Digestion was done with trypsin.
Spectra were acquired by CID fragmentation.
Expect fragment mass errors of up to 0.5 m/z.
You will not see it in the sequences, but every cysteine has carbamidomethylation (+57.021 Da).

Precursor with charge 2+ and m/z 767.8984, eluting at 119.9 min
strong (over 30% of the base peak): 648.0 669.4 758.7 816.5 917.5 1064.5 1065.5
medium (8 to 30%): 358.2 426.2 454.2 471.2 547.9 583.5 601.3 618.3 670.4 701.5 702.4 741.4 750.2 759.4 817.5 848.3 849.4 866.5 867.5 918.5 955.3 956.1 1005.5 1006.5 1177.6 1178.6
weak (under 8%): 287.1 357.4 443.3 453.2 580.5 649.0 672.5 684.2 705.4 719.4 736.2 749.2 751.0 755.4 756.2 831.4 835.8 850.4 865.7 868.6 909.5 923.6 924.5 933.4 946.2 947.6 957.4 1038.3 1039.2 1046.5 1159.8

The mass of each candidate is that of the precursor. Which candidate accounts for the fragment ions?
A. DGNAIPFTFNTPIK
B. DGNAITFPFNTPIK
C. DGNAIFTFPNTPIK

Candidate C: DGNAIFTFPNTPIK. b and y ions matched in the spectrum: 9 for A, 9 for B and 12 for C.

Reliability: 99%
Fragment ions:
* 357.4 = y3
* 669.4 = y6
* 816.5 = y7
* 917.5 = y8
* 1064.5 = y9
* 1177.6 = y10
* 287.1 = b3
* 358.2 = b4
* 471.2 = b5
* 618.3 = b6
* 719.4 = b7
* 866.5 = b8
* 1178.6 = b11
* 1046.5 = y9-H2O
* 453.2 = b5-H2O
* 454.2 = b5-NH3
* 601.3 = b6-NH3
* 702.4 = b7-NH3
* 848.3 = b8-H2O
* 849.4 = b8-NH3
* 443.3 = a5
* 758.7 = precursor-H2O(2+)
* 670.4 = y6+i
* 817.5 = y7+i
* 850.4 = b8-NH3+i
* 867.5 = b8+i
* 918.5 = y8+i
* 1065.5 = y9+i